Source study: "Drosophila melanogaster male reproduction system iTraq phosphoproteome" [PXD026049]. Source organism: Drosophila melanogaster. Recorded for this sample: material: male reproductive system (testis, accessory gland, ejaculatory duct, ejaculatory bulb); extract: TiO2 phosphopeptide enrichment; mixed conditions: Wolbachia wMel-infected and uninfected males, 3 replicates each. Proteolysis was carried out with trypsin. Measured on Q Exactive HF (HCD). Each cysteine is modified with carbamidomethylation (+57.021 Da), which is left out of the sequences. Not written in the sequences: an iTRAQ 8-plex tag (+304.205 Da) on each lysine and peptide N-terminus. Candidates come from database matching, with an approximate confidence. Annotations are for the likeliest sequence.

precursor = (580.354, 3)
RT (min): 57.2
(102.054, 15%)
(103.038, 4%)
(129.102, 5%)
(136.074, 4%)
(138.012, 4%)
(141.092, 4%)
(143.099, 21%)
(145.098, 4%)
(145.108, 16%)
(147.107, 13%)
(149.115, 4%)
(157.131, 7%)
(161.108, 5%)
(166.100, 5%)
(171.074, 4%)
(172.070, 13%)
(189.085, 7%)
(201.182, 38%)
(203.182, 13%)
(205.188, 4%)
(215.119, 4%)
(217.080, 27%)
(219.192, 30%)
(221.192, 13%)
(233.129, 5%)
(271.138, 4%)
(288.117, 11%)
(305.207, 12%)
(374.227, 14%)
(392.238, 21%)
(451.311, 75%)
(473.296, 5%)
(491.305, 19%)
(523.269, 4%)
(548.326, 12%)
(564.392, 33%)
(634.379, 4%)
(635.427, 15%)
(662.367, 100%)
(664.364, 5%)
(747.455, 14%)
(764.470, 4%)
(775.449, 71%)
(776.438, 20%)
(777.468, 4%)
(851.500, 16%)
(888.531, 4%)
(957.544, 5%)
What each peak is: y1+ +K at 451.311, y2+ +I at 564.392, y3+ +A at 635.427, y4+ +E at 764.470, y5+ +S at 851.500, b1+ +S at 392.238, b2+ +V at 491.305, b3+ +G at 548.326, b4+ +N at 662.367, b5+ +L at 775.449, b6+ +I at 888.531, y4-NH3++ at 374.227, b2-H2O+ at 473.296, b7-H2O+ at 957.544, a5+ at 747.455, int. GN at 172.070, int. SE-CO at 189.085, int. SE at 217.080, int. VGN at 271.138, int. SEA at 288.117, E immonium at 102.054, whole tag at 305.207
Top candidate: SVGNLISEAIK
Confidence: very strong
From protein: 60 kDa heat shock protein homolog 2, mitochondrial (Hsp60C, Q9VMN5) | Position in protein: 181-191 | Organism: Drosophila melanogaster